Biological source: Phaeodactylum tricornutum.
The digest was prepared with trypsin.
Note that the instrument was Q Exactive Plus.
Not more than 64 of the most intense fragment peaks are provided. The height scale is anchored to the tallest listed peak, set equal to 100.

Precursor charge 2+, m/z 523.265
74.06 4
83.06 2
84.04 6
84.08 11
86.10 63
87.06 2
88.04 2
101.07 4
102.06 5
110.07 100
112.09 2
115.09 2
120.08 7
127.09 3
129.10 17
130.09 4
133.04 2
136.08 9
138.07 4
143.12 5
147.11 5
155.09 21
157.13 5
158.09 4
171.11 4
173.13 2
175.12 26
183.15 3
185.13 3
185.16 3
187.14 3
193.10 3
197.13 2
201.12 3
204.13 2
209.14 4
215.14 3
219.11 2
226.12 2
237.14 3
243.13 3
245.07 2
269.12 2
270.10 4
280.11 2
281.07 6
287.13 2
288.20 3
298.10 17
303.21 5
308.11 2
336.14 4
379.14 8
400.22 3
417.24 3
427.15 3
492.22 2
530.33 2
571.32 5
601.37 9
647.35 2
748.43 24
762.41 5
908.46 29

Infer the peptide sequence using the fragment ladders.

Precursor: m/z 523.265; charge: 2+; neutral mass: 1044.515 Da.

y series, C-terminal residue first, counted from water plus a proton (19.018):
y1 175.12: +156.10 = R
y3 417.24: +242.12 = a gap that could be E + L/I, or K + N, or N + Q
y4 530.33: +113.09 = L/I
y5 601.37: +71.04 = A
y6 748.43: +147.06 = F
y7 908.46: +160.03 = C(+57.02)
Beyond the last y ion, up to the whole peptide (MH+): 137.06 = H

From these steps alone: HC[+57.0215]FAL(242.12 Da)R. Mass does not tell L from I, so L stands for either.

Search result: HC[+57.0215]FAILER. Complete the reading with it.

242.12 = LE (calculated 242.127)
The whole peptide comes to 1044.517 Da, against 1044.515 measured.

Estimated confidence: 0.99
Ion assignments: 175.12 [y(1)]; 417.24 [y(3)]; 530.33 [y(4)]; 601.37 [y(5)]; 748.43 [y(6)]; 908.46 [y(7)]; 298.10 [b(2)]; 158.09 [y(1)-NH3]; 287.13 [y(2)-NH3]; 400.22 [y(3)-NH3]; 427.15 [b(3)-H2O]; 270.10 [a(2)]; 157.13 [internal AI-CO]; 185.13 [internal AI]; 215.14 [internal LE-CO]; 219.11 [internal FA]; 243.13 [internal LE]; 280.11 [internal C[+57.0215]F-CO]; 308.11 [internal C[+57.0215]F]; 379.14 [internal C[+57.0215]FA]; 492.22 [internal C[+57.0215]FAI]; 84.04 [Imm-E-H2O]; 86.10 [Imm-L/I]; 102.06 [Imm-E]; 110.07 [Imm-H]; 112.09 [Imm-R-NH3]; 120.08 [Imm-F]; 133.04 [Imm-C(cam)]